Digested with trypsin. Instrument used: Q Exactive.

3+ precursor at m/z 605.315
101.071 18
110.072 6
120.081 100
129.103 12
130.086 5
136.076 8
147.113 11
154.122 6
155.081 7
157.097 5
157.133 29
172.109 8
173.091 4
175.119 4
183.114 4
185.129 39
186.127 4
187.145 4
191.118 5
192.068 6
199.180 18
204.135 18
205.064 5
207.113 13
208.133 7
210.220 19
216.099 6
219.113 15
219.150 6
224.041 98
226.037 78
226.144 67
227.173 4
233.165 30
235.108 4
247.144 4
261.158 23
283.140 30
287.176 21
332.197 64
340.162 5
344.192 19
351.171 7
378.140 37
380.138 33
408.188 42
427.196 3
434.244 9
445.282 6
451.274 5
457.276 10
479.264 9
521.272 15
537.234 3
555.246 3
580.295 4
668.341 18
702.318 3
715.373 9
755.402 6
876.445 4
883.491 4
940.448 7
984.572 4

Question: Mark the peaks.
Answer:
* 147.113 = y1
* 204.135 = y2
* 351.171 = y3
* 408.188 = y4
* 521.272 = y5
* 668.341 = y6
* 940.448 = y9
* 185.129 = b2
* 332.197 = b3
* 445.282 = b4
* 129.103 = y1-H2O
* 130.086 = y1-NH3
* 344.192 = y4-CH4SO
* 457.276 = y5-CH4SO
* 157.133 = a2
* 283.140 = internal-PGQ
* 340.162 = internal-PGQG
* 427.196 = internal-PGQGS
* 479.264 = internal-AFLF
* 101.071 = immonium Q
* 120.081 = immonium F

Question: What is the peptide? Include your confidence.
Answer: {"IAFLFPGQGSQFIGM[Oxidation]GK": "99%"}

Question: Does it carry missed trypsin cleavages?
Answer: None were missed.